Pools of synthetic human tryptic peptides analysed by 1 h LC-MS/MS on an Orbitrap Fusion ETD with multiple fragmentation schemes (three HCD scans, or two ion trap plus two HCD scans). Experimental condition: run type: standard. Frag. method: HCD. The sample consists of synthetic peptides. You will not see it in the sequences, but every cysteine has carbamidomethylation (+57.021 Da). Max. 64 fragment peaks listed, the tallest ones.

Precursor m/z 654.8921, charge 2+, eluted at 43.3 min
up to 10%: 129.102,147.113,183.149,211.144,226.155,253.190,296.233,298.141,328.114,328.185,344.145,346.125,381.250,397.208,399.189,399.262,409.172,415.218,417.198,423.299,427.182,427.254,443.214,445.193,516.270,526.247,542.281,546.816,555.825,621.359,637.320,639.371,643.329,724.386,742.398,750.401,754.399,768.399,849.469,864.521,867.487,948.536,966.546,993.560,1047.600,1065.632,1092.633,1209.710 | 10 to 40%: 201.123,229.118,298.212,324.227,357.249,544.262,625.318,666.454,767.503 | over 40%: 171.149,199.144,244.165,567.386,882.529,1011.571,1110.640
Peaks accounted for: y1 +K = 147.113 | y2 +P = 244.165 | y3 +I = 357.249 | y5 +PI = 567.386 | y6 +V = 666.454 | y7 +T = 767.503 | y8 +D = 882.529 | y9 +E = 1011.571 | y10 +V = 1110.640 | y10(2+) = 555.825 | y11 +V = 1209.710 | b2 +VV = 199.144 | b3 +V = 298.212 | b4 +E = 427.254 | b5 +D = 542.281 | b6 +T = 643.329 | b7 +V = 742.398 | y1-H2O = 129.102 | y2-H2O = 226.155 | y8-H2O = 864.521 | y9-H2O = 993.560 | y10-H2O = 1092.633 | y10-H2O(2+) = 546.816 | b6-H2O = 625.318 | b7-H2O = 724.386 | b10-H2O = 1047.600 | a2 = 171.149 | a4 = 399.262 | internal PI-CO = 183.149 | internal TV = 201.123 | internal PI = 211.144 | internal VE = 229.118 | internal PII = 324.227 | internal EDT-H2O = 328.114 | internal VVE = 328.185 | internal VED = 344.145 | internal EDT = 346.125 | internal VPII = 423.299 | internal VVED = 443.214 | internal VEDT = 445.193
Candidates:
- VVVEDTVPIIPK | near certain, 99%
Calculated monoisotopic mass: 1307.7701 Da | Precursor error: -0.3 ppm | Explained intensity: 90% | Order not shown by the fragments: P8-I9